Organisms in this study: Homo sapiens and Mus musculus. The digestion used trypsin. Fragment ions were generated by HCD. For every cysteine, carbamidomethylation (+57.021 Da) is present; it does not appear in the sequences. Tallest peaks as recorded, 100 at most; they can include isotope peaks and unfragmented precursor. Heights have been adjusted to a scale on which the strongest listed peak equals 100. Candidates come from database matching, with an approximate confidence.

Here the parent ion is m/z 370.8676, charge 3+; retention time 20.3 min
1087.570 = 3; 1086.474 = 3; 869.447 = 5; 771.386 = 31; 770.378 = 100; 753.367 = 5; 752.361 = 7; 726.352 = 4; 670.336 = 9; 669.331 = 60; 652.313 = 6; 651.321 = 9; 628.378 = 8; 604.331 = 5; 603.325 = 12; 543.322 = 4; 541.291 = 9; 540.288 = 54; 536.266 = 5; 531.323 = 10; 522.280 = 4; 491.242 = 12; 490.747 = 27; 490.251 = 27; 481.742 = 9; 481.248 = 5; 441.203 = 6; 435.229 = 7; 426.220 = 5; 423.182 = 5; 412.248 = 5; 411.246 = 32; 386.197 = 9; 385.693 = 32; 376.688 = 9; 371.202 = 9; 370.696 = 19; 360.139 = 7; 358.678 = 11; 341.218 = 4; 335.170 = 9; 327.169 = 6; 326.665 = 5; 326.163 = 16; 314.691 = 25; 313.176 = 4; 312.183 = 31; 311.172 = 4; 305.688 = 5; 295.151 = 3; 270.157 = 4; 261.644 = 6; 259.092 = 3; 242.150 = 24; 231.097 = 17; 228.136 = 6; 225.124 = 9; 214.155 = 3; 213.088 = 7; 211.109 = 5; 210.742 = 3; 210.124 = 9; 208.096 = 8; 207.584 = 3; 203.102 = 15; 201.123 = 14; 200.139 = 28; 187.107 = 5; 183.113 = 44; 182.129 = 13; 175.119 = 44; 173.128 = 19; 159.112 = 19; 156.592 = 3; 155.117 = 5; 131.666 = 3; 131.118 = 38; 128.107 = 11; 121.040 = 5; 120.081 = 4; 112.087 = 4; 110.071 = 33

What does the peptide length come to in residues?
9 residues long.

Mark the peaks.
ion	m/z
y1	175.12
y2(2+)	156.59
y3	411.25
y4	540.29
y5	669.33
y5(2+)	335.17
y6	770.38
y6(2+)	385.69
y7	869.45
y7(2+)	435.23
b2	242.15
b3	341.22
y2-NH3	295.15
y4-H2O	522.28
y4-H2O(2+)	261.64
y5-H2O	651.32
y5-H2O(2+)	326.16
y6-H2O	752.36
y6-H2O(2+)	376.69
y7-H2O(2+)	426.22
y8-H2O(2+)	490.25
y8-NH3(2+)	490.75
b2-NH3	225.12
a2	214.16
VT-CO internal	173.13
VT-H2O internal	183.11
QV-CO internal	200.14
VT internal	201.12
TE-CO internal	203.10
TE-H2O internal	213.09
QV internal	228.14
TE internal	231.10
EE internal	259.09
TEE internal	360.14
imm H	110.07
imm R-NH3	112.09
y5-H2O(2+) 13C	326.67
y6(2+) 13C	386.20
y3 13C	412.25
y4 13C	541.29
y5 13C	670.34
y6-H2O 13C	753.37
y6 13C	771.39

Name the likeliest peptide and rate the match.
IQVTEEVHR, 0.99

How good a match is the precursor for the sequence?
-1.8 ppm, based on a calculated m/z of 370.8683.

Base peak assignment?
The ion y6 accounts for m/z 770.378: the last 6 residues (TEEVHR), charge 1+.